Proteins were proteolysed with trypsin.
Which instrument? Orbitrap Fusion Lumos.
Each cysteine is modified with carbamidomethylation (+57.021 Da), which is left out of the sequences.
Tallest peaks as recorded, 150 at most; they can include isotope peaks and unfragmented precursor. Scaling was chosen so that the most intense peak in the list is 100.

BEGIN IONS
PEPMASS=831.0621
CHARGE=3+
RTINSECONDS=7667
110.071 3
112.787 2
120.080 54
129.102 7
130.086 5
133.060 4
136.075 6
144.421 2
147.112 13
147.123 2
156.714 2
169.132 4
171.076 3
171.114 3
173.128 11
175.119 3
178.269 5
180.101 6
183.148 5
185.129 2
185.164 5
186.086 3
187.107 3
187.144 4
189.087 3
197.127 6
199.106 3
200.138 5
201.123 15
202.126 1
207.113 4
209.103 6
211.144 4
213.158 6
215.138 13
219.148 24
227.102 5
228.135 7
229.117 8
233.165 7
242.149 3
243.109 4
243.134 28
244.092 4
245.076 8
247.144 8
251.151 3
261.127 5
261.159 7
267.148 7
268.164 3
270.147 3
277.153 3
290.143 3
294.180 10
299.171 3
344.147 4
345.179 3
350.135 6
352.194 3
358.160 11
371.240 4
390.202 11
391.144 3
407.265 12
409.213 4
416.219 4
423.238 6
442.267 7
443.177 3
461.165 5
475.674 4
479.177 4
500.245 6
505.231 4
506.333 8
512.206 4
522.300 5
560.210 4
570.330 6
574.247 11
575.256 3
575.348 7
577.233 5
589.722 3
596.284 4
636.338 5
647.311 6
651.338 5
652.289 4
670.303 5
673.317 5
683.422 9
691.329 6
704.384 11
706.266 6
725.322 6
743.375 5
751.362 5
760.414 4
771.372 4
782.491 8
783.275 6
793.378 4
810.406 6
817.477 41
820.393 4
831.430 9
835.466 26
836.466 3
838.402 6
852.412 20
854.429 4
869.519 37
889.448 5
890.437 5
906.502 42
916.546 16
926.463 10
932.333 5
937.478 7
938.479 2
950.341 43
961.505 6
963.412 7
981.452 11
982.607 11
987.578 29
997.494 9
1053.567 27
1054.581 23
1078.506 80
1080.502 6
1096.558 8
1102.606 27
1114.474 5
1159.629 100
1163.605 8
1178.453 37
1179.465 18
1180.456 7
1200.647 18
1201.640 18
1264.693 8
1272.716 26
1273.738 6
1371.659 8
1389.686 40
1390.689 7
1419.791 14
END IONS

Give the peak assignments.
147.112 y1 +K
294.180 y2 +F
407.265 y3 +L
506.333 y4 +V
835.466 y7 +SNQ
906.502 y8 +A
1053.567 y9 +F
1200.647 y10 +F
261.127 b2 +IM[+15.9949]
577.233 b5 +SDN
706.266 b6 +E
950.341 b8 +ED
1178.453 b10 +ID
129.102 y1-H2O
130.086 y1-NH3
277.153 y2-NH3
197.127 b2-CH4SO
932.333 b8-H2O
344.147 int. DID
358.160 int. EDI
120.080 imm(F)
836.466 y7 iso1
1179.465 b10 iso1

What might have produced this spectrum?
IM[+15.9949]SDNEEDIDIFFASNQVLFK
Certainty: 99%
Looks chimeric with: TVGSLPSHDGLVSM[+15.9949]LLSVLQAPVR [z=3] - y1 175.119, b2 201.123, b4 345.179, y3 371.240, y6 683.422, y7 782.491, y8 869.519, y9 982.607, b12 1163.605